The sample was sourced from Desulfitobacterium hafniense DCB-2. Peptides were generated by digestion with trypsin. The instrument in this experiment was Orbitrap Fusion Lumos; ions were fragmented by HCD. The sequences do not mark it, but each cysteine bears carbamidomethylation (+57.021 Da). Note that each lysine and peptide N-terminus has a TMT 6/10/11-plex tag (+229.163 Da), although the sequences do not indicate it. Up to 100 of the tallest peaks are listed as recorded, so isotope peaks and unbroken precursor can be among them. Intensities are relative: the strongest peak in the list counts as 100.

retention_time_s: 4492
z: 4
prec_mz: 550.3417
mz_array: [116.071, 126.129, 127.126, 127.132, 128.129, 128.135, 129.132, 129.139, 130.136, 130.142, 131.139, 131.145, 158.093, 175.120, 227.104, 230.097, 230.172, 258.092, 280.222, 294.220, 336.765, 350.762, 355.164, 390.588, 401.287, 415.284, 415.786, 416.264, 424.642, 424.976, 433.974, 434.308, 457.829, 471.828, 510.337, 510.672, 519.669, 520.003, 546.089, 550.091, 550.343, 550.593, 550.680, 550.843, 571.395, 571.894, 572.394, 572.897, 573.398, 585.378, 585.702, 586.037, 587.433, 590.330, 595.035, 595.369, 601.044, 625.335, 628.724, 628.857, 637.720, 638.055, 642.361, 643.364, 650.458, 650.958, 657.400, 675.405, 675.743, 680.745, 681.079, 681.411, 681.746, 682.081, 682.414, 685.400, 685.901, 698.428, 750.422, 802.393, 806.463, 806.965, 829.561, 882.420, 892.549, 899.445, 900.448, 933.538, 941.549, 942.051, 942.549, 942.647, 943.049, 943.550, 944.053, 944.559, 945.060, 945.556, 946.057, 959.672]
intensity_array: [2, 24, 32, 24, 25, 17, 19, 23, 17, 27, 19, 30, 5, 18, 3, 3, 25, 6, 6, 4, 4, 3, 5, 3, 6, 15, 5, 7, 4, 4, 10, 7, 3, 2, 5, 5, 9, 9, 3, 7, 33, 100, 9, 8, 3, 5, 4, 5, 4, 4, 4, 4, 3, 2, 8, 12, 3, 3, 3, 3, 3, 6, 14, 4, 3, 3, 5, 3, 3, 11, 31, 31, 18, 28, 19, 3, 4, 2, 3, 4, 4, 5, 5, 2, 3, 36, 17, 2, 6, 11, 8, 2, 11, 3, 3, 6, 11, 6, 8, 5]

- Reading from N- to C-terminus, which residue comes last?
  R (arginine).

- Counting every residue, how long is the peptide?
  A total of 12 residues.

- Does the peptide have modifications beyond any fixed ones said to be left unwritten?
  No modifications to list.

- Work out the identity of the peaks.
  175.120 [y1 +R], 416.264 [y3 +QL], 642.361 [y5 +PE], 802.393 [y6 +C], 899.445 [y7 +P], 628.857 [y8++ +K], 685.400 [y9++ +I], 806.463 [y11++ +IE], 587.433 [b1 +K], 294.220 [b1++], 350.762 [b2++ +I], 829.561 [b3 +E], 415.284 [b3++], 942.647 [b4 +I], 471.828 [b4++], 650.458 [b5++ +K], 433.974 [b5+++], 519.669 [b7+++ +PC], 595.035 [b9+++ +PE], 637.720 [b10+++ +Q], 158.093 [y1-NH3], 625.335 [y5-NH3], 882.420 [y7-NH3], 546.089 [precursor-NH3++++], 550.343 [precursor++++], 355.164 [int(PEQ)], 230.172 [cleaved tag], 126.129 [tag reporter], 127.126 [tag reporter], 127.132 [tag reporter], 128.129 [tag reporter], 128.135 [tag reporter], 129.132 [tag reporter], 129.139 [tag reporter], 130.136 [tag reporter], 130.142 [tag reporter], 131.139 [tag reporter], 131.145 [tag reporter], 415.786 [b3++ iso1], 434.308 [b5+++ iso1], 520.003 [b7+++ iso1], 595.369 [b9+++ iso1], 638.055 [b10+++ iso1], 643.364 [y5 iso1], 650.958 [b5++ iso1], 685.901 [y9++ iso1], 806.965 [y11++ iso1], 900.448 [y7 iso1]

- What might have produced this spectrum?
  {"KIEIKPCPEQLR": "99%"}

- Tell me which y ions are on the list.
  y1, y3, y5, y6, y7, y8, y9 and y11.

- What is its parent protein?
  Adenine deaminase (ade, B8FPU4), residues 354 to 365.

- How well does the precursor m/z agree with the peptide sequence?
  Taking 550.3379 as the calculated m/z, the error equals +6.9 ppm.